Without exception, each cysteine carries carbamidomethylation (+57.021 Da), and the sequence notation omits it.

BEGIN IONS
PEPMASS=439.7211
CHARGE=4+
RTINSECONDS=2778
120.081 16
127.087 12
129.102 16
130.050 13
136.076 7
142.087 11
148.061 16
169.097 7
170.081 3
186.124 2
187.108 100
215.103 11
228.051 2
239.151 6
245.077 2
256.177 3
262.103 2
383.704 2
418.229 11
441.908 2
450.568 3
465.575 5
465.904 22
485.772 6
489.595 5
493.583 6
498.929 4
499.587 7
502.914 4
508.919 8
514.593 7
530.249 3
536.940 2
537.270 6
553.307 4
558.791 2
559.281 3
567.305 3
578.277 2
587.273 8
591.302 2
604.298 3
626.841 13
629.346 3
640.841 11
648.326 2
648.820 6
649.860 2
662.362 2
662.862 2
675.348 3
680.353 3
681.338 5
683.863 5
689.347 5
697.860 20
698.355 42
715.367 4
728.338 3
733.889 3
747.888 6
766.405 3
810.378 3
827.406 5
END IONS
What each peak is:
mz,ion
148.061,y1 +E
262.103,y2 +N
728.338,y5 +RYF
827.406,y6 +V
514.593,y13(3+)
215.103,b2 +DV
747.888,b13(2+)
498.929,b13(3+)
536.940,b14(3+) +N
130.050,y1-18
245.077,y2-17
810.378,y6-17
187.108,a2
120.081,Imm-F
136.076,Imm-Y
Hits:
#1 DVVRCGGGKVRYFNE | 0.90
Formula: C75H118N24O23S
Precursor mass error: +1.7 ppm
Explained intensity: 38%
Cleavages seen: 5 of 14
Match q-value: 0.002
Order taken from the database: D1-V2, V3-K9, R11-F13

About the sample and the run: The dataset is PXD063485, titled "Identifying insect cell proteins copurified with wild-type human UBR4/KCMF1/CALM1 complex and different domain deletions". Derived from Trichoplusia ni. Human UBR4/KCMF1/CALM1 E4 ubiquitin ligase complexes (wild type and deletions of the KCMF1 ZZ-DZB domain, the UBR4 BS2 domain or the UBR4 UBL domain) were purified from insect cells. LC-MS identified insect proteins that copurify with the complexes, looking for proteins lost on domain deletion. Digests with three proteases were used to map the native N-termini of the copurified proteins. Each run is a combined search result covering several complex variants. Sample conditions: strain: High Five cells; material: purified recombinant human UBR4/KCMF1/CALM1 complex with copurified insect proteins; extract: HisTrap affinity and size-exclusion purification. The protease here was Asp-N. Fragment spectra were generated by HCD and measured on Orbitrap Exploris 480.